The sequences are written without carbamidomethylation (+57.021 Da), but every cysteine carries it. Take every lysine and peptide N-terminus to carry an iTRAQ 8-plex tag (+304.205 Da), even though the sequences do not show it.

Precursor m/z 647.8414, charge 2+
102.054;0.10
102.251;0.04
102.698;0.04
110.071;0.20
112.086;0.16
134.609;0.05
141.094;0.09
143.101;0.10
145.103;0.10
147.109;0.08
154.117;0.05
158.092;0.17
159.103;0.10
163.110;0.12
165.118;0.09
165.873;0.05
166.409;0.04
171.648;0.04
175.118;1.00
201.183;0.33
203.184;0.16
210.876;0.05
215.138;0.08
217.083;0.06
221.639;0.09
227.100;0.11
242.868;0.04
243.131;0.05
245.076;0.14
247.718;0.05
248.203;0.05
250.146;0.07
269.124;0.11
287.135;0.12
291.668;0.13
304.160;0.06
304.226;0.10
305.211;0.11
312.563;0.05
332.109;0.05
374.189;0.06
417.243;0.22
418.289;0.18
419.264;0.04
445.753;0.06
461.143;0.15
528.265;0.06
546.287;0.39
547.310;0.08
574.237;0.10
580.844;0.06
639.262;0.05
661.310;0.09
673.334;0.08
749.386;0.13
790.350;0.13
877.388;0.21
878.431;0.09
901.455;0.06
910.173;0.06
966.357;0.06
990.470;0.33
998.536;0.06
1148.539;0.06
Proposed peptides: {"LSQ[+0.9840]DEIER": "near certain"}
Modified residues: deamidation on Q3
Molecular formula: C47[13C]7H91N14[15N]O21
Monoisotopic mass: 1293.6719 Da
Precursor error: -2.8 ppm
Share of listed intensity explained: 44%
Backbone bonds with an ion: 7 of 7
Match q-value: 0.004
Protein match: Protein heat shock protein Hsp70 (HSP70A, B7FQ84)
Order not shown by the fragments: none
Ion assignments:
- 175.118: y1
- 304.160: y2
- 417.243: y3
- 546.287: y4
- 661.310: y5
- 790.350: y6
- 877.388: y7
- 418.289: b1
- 749.386: b4
- 878.431: b5
- 158.092: y1-NH3
- 287.135: y2-NH3
- 528.265: y4-H2O
- 332.109: internal-SQ[+0.9840]D
- 102.054: E immonium
- 112.086: R-NH3 immonium
- 305.211: tag ion

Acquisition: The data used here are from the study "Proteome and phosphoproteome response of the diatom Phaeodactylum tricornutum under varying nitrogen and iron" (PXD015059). The sample analysed here came from Phaeodactylum tricornutum. Sample details: material: cells. The sample was digested using trypsin. Recorded on LTQ Orbitrap Velos.